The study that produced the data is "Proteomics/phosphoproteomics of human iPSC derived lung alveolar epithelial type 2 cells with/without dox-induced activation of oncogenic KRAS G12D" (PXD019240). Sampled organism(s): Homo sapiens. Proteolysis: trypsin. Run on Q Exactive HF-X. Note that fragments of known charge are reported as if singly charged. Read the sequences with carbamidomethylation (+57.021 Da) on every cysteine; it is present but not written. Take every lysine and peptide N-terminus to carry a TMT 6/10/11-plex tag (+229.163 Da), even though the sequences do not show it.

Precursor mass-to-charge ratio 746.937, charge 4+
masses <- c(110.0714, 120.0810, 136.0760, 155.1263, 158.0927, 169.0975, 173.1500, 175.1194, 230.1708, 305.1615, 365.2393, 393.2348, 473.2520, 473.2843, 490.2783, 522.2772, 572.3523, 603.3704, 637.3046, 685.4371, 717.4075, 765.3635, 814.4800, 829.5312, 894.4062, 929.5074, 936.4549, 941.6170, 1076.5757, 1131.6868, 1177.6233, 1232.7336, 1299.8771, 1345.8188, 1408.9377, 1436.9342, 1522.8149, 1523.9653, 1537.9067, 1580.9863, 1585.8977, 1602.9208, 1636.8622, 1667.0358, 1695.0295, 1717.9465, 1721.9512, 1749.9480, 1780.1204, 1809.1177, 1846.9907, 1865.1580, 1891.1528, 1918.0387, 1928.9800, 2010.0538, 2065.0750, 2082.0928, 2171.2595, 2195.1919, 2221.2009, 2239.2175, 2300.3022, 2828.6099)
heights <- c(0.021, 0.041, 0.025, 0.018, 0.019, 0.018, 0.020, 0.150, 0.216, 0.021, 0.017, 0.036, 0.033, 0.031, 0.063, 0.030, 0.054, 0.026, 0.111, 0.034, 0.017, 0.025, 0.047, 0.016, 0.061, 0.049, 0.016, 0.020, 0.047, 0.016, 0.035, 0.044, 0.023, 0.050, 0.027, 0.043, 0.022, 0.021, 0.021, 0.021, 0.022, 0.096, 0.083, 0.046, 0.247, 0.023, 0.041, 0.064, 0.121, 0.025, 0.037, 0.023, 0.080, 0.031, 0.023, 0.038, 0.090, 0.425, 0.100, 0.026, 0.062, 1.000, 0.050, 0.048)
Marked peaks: 175.1194: y1 | 473.2843: y4 | 572.3523: y5 | 685.4371: y6 | 814.4800: y7 | 929.5074: y8 | 1076.5757: y9 | 1177.6233: y10 | 829.5312: b3 | 1299.8771: b5 | 1436.9342: b6 | 1523.9653: b7 | 1580.9863: b8 | 1695.0295: b9 | 603.3704: b10+++ | 2171.2595: b13 | 2300.3022: b14 | 158.0927: y1-NH3 | 1891.1528: b11-H2O | 1408.9377: a6 | 1667.0358: a9 | 110.0714: H immonium | 120.0810: F immonium | 230.1708: whole tag
Match: QKNIKHSGNITFDEIVNIAR (high, 99%)
Modified residues: only the fixed ones
Share of listed intensity explained: 33%
Protein's organism: Homo sapiens